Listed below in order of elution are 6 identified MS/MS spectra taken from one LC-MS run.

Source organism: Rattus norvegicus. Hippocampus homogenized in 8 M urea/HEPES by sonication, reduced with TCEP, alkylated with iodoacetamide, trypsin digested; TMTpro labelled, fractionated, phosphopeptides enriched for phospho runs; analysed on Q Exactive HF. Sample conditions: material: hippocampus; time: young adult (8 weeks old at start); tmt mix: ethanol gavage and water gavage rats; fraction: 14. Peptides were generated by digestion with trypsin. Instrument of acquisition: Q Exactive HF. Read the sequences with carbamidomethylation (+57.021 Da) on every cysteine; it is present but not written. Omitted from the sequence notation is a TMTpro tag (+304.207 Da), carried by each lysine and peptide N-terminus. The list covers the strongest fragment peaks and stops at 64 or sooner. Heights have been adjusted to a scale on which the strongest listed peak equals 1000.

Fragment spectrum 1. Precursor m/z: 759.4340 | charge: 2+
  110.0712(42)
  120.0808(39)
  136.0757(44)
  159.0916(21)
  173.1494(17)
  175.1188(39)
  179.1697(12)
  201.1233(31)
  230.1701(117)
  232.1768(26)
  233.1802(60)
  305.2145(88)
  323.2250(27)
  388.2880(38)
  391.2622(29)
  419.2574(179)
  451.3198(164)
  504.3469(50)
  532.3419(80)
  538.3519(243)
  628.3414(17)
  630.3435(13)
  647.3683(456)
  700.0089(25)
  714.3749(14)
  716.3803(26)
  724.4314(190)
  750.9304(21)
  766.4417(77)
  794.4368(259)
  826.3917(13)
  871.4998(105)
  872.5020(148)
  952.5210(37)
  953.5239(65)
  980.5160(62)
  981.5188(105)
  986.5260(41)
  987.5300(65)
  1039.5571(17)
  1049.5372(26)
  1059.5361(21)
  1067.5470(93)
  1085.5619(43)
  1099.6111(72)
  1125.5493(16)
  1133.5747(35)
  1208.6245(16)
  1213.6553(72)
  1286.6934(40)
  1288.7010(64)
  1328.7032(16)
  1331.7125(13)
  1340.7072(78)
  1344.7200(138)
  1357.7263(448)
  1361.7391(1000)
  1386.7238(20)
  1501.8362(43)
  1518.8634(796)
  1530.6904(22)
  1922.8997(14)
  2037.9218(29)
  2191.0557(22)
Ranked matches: {"NLDFWSK": 0.99}
Neutral mass: 1516.853 Da
Assignments:
  110.0712(42) ?
  120.0808(39) imm(F)
  136.0757(44) ?
  159.0916(21) imm(W)
  173.1494(17) ?
  175.1188(39) ?
  179.1697(12) ?
  201.1233(31) ?
  230.1701(117) ?
  232.1768(26) ?
  233.1802(60) ?
  305.2145(88) intact tag
  323.2250(27) ?
  388.2880(38) ?
  391.2622(29) a1
  419.2574(179) b1
  451.3198(164) y1
  504.3469(50) a2
  532.3419(80) b2
  538.3519(243) y2
  628.3414(17) ?
  630.3435(13) b3-NH3
  647.3683(456) b3
  700.0089(25) ?
  714.3749(14) ?
  716.3803(26) ?
  724.4314(190) y3
  750.9304(21) ?
  766.4417(77) a4
  794.4368(259) b4
  826.3917(13) ?
  871.4998(105) y4
  872.5020(148) ?
  952.5210(37) a5
  953.5239(65) ?
  980.5160(62) b5
  981.5188(105) ?
  986.5260(41) y5
  987.5300(65) ?
  1039.5571(17) a6
  1049.5372(26) b6-H2O
  1059.5361(21) ?
  1067.5470(93) b6
  1085.5619(43) ?
  1099.6111(72) y6
  1125.5493(16) ?
  1133.5747(35) ?
  1208.6245(16) ?
  1213.6553(72) ?
  1286.6934(40) ?
  1288.7010(64) ?
  1328.7032(16) ?
  1331.7125(13) ?
  1340.7072(78) ?
  1344.7200(138) ?
  1357.7263(448) ?
  1361.7391(1000) ?
  1386.7238(20) ?
  1501.8362(43) ?
  1518.8634(796) ?
  1530.6904(22) ?
  1922.8997(14) ?
  2037.9218(29) ?
  2191.0557(22) ?

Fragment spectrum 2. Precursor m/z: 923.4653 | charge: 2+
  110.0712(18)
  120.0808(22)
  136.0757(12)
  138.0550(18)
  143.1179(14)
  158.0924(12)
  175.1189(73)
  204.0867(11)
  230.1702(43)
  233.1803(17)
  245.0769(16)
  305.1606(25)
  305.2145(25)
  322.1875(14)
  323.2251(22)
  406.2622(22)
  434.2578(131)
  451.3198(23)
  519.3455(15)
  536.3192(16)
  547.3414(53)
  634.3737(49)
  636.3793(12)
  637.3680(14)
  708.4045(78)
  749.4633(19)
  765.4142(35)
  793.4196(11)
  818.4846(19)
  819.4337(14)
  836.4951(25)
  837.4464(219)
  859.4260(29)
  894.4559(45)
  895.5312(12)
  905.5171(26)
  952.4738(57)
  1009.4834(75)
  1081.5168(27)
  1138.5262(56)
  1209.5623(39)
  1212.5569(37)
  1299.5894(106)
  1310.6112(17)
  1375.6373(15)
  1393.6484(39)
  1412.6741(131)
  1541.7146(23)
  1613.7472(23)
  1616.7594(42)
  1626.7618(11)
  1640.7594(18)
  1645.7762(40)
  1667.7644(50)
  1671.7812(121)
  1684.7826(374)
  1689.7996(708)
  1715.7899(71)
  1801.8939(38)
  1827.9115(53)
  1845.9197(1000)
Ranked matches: {"EISMEDEATTLFR": 0.99}
Neutral mass: 1844.916 Da
Assignments:
  110.0712(18) ?
  120.0808(22) imm(F)
  136.0757(12) ?
  138.0550(18) ?
  143.1179(14) ?
  158.0924(12) y1-NH3
  175.1189(73) y1
  204.0867(11) ?
  230.1702(43) ?
  233.1803(17) ?
  245.0769(16) ?
  305.1606(25) y2-NH3
  305.2145(25) intact tag
  322.1875(14) y2
  323.2251(22) ?
  406.2622(22) a1
  434.2578(131) b1
  451.3198(23) ?
  519.3455(15) a2
  536.3192(16) y4
  547.3414(53) b2
  634.3737(49) b3
  636.3793(12) ?
  637.3680(14) y5
  708.4045(78) y6
  749.4633(19) ?
  765.4142(35) b4
  793.4196(11) ?
  818.4846(19) ?
  819.4337(14) y7-H2O
  836.4951(25) ?
  837.4464(219) y7
  859.4260(29) ?
  894.4559(45) b5
  895.5312(12) ?
  905.5171(26) ?
  952.4738(57) y8
  1009.4834(75) b6
  1081.5168(27) y9
  1138.5262(56) b7
  1209.5623(39) b8
  1212.5569(37) y10
  1299.5894(106) y11
  1310.6112(17) b9
  1375.6373(15) ?
  1393.6484(39) b10-H2O
  1412.6741(131) y12
  1541.7146(23) ?
  1613.7472(23) ?
  1616.7594(42) ?
  1626.7618(11) ?
  1640.7594(18) ?
  1645.7762(40) ?
  1667.7644(50) ?
  1671.7812(121) ?
  1684.7826(374) ?
  1689.7996(708) ?
  1715.7899(71) ?
  1801.8939(38) ?
  1827.9115(53) ?
  1845.9197(1000) p

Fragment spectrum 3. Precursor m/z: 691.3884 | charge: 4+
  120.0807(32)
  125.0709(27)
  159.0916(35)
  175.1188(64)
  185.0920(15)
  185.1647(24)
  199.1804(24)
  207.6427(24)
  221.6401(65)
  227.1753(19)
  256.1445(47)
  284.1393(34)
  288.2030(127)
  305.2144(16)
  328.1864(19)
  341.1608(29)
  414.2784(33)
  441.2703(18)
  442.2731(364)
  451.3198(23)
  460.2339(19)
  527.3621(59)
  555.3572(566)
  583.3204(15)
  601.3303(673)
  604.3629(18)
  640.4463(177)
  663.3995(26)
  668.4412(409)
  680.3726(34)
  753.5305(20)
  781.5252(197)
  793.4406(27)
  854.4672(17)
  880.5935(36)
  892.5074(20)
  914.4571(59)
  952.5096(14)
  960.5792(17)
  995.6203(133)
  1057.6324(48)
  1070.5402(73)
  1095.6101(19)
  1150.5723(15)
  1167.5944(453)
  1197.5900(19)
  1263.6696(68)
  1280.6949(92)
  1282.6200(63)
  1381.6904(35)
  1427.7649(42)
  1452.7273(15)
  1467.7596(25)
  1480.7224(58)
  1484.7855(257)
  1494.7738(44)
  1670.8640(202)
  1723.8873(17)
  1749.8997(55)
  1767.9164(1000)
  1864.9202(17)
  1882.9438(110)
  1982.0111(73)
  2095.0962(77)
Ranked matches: {"HLILVDPWGFPLRPTDPSEIR": 0.99}
Neutral mass: 2761.524 Da
Assignments:
  120.0807(32) imm(F)
  125.0709(27) ?
  159.0916(35) imm(W)
  175.1188(64) y1
  185.0920(15) PS internal
  185.1647(24) ?
  199.1804(24) LI-CO internal
  207.6427(24) ?
  221.6401(65) b1²⁺
  227.1753(19) LI internal
  256.1445(47) PW-CO internal
  284.1393(34) PW internal
  288.2030(127) y2
  305.2144(16) intact tag
  328.1864(19) LVD internal
  341.1608(29) PWG internal
  414.2784(33) a1
  441.2703(18) ILVD internal
  442.2731(364) b1
  451.3198(23) ?
  460.2339(19) ?
  527.3621(59) a2
  555.3572(566) b2
  583.3204(15) y5-H2O
  601.3303(673) y5
  604.3629(18) ?
  640.4463(177) a3
  663.3995(26) ?
  668.4412(409) b3
  680.3726(34) PLRPTD internal
  753.5305(20) a4
  781.5252(197) b4
  793.4406(27) ?
  854.4672(17) ?
  880.5935(36) b5
  892.5074(20) ?
  914.4571(59) y8
  952.5096(14) ?
  960.5792(17) ?
  995.6203(133) b6
  1057.6324(48) ?
  1070.5402(73) ?
  1095.6101(19) ?
  1150.5723(15) ?
  1167.5944(453) ?
  1197.5900(19) ?
  1263.6696(68) y11-NH3
  1280.6949(92) y11
  1282.6200(63) ?
  1381.6904(35) ?
  1427.7649(42) y12
  1452.7273(15) ?
  1467.7596(25) y13-NH3
  1480.7224(58) ?
  1484.7855(257) y13
  1494.7738(44) ?
  1670.8640(202) y14
  1723.8873(17) ?
  1749.8997(55) y15-H2O
  1767.9164(1000) y15
  1864.9202(17) y16-H2O
  1882.9438(110) y16
  1982.0111(73) y17
  2095.0962(77) y18

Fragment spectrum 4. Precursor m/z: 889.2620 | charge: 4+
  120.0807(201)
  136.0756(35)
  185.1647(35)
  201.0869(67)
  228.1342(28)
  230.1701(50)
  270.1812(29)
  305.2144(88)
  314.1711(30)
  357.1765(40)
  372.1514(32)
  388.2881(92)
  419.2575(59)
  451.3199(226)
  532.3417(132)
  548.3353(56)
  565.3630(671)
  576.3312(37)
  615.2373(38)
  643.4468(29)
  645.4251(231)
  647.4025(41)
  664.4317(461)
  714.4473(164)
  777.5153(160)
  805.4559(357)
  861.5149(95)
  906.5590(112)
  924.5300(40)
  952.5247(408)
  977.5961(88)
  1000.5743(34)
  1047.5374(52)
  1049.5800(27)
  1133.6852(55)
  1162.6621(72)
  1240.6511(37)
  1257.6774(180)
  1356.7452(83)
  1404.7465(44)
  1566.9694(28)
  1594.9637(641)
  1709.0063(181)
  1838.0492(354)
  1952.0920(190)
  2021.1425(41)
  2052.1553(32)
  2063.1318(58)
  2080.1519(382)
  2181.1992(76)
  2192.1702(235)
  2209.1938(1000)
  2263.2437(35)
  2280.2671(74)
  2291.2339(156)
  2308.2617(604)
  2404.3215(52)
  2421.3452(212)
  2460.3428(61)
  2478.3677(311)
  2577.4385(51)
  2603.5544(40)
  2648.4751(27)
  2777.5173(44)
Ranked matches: {"NILCFPIKNENQEVIGVAELVNK": 0.99}
Neutral mass: 3553.019 Da
Assignments:
  120.0807(201) imm(F)
  136.0756(35) ?
  185.1647(35) ?
  201.0869(67) AE internal
  228.1342(28) GVA internal
  230.1701(50) ?
  270.1812(29) VIG internal
  305.2144(88) intact tag
  314.1711(30) AEL internal
  357.1765(40) QEV internal
  372.1514(32) ENQ internal
  388.2881(92) ?
  419.2575(59) b1
  451.3199(226) y1
  532.3417(132) b2
  548.3353(56) y2-NH3
  565.3630(671) y2
  576.3312(37) ?
  615.2373(38) ?
  643.4468(29) PIK internal
  645.4251(231) b3
  647.4025(41) y3-NH3
  664.4317(461) y3
  714.4473(164) ?
  777.5153(160) y4
  805.4559(357) b4
  861.5149(95) ?
  906.5590(112) y5
  924.5300(40) a5
  952.5247(408) b5
  977.5961(88) y6
  1000.5743(34) PIKNEN internal
  1047.5374(52) ?
  1049.5800(27) b6
  1133.6852(55) y8
  1162.6621(72) b7
  1240.6511(37) ?
  1257.6774(180) ?
  1356.7452(83) ?
  1404.7465(44) ?
  1566.9694(28) a8
  1594.9637(641) b8
  1709.0063(181) b9
  1838.0492(354) b10
  1952.0920(190) b11
  2021.1425(41) ?
  2052.1553(32) a12
  2063.1318(58) b12-NH3
  2080.1519(382) b12
  2181.1992(76) a13
  2192.1702(235) b13-NH3
  2209.1938(1000) b13
  2263.2437(35) ?
  2280.2671(74) a14
  2291.2339(156) b14-NH3
  2308.2617(604) b14
  2404.3215(52) b15-NH3
  2421.3452(212) b15
  2460.3428(61) b16-H2O
  2478.3677(311) b16
  2577.4385(51) b17
  2603.5544(40) ?
  2648.4751(27) b18
  2777.5173(44) b19

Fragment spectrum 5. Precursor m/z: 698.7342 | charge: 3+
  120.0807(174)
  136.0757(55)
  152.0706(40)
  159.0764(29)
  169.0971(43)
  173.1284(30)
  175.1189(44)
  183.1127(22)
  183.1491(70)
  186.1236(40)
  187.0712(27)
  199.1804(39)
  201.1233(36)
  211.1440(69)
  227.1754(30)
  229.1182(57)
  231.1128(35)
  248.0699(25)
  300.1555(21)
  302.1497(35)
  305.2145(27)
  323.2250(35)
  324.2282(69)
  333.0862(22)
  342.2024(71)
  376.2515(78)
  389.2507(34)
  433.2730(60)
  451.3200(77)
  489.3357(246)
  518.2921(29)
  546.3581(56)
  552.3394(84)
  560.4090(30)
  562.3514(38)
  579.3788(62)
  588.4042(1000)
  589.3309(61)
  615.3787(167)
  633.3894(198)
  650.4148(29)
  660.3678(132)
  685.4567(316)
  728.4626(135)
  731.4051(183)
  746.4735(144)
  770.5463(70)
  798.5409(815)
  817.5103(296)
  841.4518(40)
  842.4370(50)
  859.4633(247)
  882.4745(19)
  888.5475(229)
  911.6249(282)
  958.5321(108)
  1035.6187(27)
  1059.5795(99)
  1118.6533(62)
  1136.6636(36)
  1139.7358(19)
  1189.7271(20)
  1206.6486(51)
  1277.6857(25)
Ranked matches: {"QISIAAFTVQAAAETLR": 0.99}
Neutral mass: 2093.181 Da
Assignments:
  120.0807(174) imm(F)
  136.0757(55) ?
  152.0706(40) ?
  159.0764(29) ?
  169.0971(43) ?
  173.1284(30) IS-CO internal
  175.1189(44) y1
  183.1127(22) IS-H2O internal
  183.1491(70) ?
  186.1236(40) y3-H2O²⁺
  187.0712(27) ?
  199.1804(39) ?
  201.1233(36) IS internal
  211.1440(69) ?
  227.1754(30) ?
  229.1182(57) ?
  231.1128(35) ?
  248.0699(25) ?
  300.1555(21) ?
  302.1497(35) ?
  305.2145(27) intact tag
  323.2250(35) ?
  324.2282(69) ?
  333.0862(22) ?
  342.2024(71) ?
  376.2515(78) ?
  389.2507(34) y3
  433.2730(60) b1
  451.3200(77) ?
  489.3357(246) ?
  518.2921(29) y4
  546.3581(56) b2
  552.3394(84) ?
  560.4090(30) ?
  562.3514(38) ?
  579.3788(62) ?
  588.4042(1000) ?
  589.3309(61) y5
  615.3787(167) b3-H2O
  633.3894(198) b3
  650.4148(29) ?
  660.3678(132) y6
  685.4567(316) ?
  728.4626(135) b4-H2O
  731.4051(183) y7
  746.4735(144) b4
  770.5463(70) ?
  798.5409(815) ?
  817.5103(296) b5
  841.4518(40) y8-H2O
  842.4370(50) y8-NH3
  859.4633(247) y8
  882.4745(19) ?
  888.5475(229) b6
  911.6249(282) ?
  958.5321(108) y9
  1035.6187(27) b7
  1059.5795(99) y10
  1118.6533(62) b8-H2O
  1136.6636(36) b8
  1139.7358(19) ?
  1189.7271(20) ?
  1206.6486(51) y11
  1277.6857(25) y12

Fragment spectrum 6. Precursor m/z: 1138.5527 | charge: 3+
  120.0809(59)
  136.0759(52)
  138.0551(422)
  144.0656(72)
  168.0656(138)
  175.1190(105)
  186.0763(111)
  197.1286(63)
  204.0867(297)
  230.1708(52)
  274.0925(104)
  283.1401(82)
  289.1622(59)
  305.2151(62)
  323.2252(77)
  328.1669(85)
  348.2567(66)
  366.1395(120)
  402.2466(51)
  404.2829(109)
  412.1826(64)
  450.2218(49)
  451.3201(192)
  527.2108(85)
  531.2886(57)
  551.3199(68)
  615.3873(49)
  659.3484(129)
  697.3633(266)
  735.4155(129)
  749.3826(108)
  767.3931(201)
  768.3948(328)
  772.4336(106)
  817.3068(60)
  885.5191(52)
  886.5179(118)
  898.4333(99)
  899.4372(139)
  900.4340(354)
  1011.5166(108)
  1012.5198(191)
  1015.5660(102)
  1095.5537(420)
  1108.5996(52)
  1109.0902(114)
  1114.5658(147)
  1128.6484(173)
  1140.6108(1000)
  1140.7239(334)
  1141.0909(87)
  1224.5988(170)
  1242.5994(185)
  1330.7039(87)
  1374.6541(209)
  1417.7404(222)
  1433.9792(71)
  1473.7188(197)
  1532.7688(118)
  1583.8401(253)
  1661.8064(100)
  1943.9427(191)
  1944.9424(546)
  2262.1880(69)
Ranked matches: {"VM[Oxidation]SEMLTEMVPGQEDSSDLELLQELNR": 0.90}
Neutral mass: 3412.636 Da
Assignments:
  120.0809(59) ?
  136.0759(52) ?
  138.0551(422) ?
  144.0656(72) ?
  168.0656(138) ?
  175.1190(105) y1
  186.0763(111) ?
  197.1286(63) ?
  204.0867(297) ?
  230.1708(52) ?
  274.0925(104) ?
  283.1401(82) ?
  289.1622(59) y2
  305.2151(62) intact tag
  323.2252(77) ?
  328.1669(85) ?
  348.2567(66) ?
  366.1395(120) ?
  402.2466(51) y3
  404.2829(109) b1
  412.1826(64) ?
  450.2218(49) ?
  451.3201(192) ?
  527.2108(85) ?
  531.2886(57) y4
  551.3199(68) b2
  615.3873(49) ?
  659.3484(129) y5
  697.3633(266) ?
  735.4155(129) ?
  749.3826(108) b4-H2O
  767.3931(201) b4
  768.3948(328) ?
  772.4336(106) y6
  817.3068(60) ?
  885.5191(52) y7
  886.5179(118) ?
  898.4333(99) b5
  899.4372(139) ?
  900.4340(354) ?
  1011.5166(108) b6
  1012.5198(191) ?
  1015.5660(102) ?
  1095.5537(420) ?
  1108.5996(52) ?
  1109.0902(114) ?
  1114.5658(147) ?
  1128.6484(173) ?
  1140.6108(1000) ?
  1140.7239(334) ?
  1141.0909(87) ?
  1224.5988(170) ?
  1242.5994(185) ?
  1330.7039(87) ?
  1374.6541(209) ?
  1417.7404(222) ?
  1433.9792(71) ?
  1473.7188(197) ?
  1532.7688(118) ?
  1583.8401(253) ?
  1661.8064(100) ?
  1943.9427(191) ?
  1944.9424(546) ?
  2262.1880(69) ?